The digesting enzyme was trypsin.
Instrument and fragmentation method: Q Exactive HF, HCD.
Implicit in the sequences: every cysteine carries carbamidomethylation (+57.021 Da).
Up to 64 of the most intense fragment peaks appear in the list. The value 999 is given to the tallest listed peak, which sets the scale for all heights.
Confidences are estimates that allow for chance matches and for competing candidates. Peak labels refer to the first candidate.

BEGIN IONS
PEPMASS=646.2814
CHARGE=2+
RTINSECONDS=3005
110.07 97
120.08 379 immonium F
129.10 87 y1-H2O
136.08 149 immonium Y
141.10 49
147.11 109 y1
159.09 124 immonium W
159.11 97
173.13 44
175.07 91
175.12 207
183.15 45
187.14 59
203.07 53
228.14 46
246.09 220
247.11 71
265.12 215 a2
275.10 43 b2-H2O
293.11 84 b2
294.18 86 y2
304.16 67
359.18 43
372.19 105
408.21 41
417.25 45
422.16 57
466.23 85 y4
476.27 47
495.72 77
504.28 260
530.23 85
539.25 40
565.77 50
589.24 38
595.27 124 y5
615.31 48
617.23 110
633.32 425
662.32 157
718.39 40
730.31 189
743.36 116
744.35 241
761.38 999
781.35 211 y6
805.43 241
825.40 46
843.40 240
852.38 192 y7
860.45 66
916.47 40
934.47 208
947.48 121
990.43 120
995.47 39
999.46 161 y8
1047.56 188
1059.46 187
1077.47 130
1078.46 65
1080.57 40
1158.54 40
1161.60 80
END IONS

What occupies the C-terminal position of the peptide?
Residue: lysine (K).

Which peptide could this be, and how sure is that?
EYFAWEGDFK (good, 90%)
Another precursor seems to contribute: MNLESEIESLK/2 at m/z 646.82, with b2 246.09, b3 359.18, y4 476.27, y6 718.39, y7 805.43, y8 934.47, y9 1047.56, y10 1161.60